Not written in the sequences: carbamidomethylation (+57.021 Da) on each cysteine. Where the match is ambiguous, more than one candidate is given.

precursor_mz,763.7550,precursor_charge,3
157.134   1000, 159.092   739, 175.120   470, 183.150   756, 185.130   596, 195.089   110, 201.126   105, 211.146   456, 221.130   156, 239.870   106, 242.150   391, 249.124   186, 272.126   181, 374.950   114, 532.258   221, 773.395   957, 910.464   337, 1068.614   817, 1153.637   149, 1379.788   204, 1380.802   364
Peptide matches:
* ALGVDVVDRLDLLHGALPMER 90%
Mods: none | Calculated monoisotopic mass: 2288.2311 Da | Bonds covered: 7 of 20 | Precursor neutral mass: 2288.243 Da | Order not fixed by the main ion series: A1-L2, V4-D11, G15-L17, P18-E20
Annotated peaks:
175.120 → y1
532.258 → y4
773.395 → y7
910.464 → y8
185.130 → b2
242.150 → b3
1153.637 → b11
1379.788 → b13
157.134 → a2
183.150 → int. LP-CO
195.089 → int. HG
211.146 → int. LP
272.126 → int. GVD

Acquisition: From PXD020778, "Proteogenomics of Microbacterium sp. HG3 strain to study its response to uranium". The sample analysed here came from Microbacterium sp. The sample: strain: HG3. Digestion: trypsin. The spectra were recorded on Q Exactive HF.